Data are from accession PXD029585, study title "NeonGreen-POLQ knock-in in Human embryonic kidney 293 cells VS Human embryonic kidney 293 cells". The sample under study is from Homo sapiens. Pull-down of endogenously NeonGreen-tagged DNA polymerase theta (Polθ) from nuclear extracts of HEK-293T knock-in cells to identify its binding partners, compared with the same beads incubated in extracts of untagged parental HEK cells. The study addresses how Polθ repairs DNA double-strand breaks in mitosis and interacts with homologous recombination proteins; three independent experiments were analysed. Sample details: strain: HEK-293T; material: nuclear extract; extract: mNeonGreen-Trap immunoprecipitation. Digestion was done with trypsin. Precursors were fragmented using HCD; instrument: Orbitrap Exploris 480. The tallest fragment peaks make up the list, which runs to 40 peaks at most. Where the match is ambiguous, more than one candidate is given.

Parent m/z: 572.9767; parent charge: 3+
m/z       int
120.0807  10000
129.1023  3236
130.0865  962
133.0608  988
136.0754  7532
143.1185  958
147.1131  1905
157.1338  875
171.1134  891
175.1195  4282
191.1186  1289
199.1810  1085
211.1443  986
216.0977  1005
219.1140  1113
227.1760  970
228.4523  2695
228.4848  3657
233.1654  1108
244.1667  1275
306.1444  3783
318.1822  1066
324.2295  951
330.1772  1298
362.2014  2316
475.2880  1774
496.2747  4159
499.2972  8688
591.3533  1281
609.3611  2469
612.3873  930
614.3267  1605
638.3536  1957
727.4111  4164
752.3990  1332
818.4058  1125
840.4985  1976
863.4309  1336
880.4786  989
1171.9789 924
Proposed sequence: TPSPLILDQNYINTK (near certain, 99%)
Modifications: none
Theoretical neutral mass: 1715.9094 Da
Mass error: -0.7 ppm
Bond coverage: 7 of 14
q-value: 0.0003
Observed mass: 1715.908 Da
Annotation: y1 +K at 147.11, y3 +NT at 362.20, y4 +I at 475.29, y5 +Y at 638.35, y6 +N at 752.40, b5 at 496.27, b6 +I at 609.36, y1-H2O at 129.10, y1-NH3 at 130.09, y7-NH3 at 863.43, b6-H2O at 591.35, a2 at 171.11, internal-PLI at 324.23, imm. Y at 136.08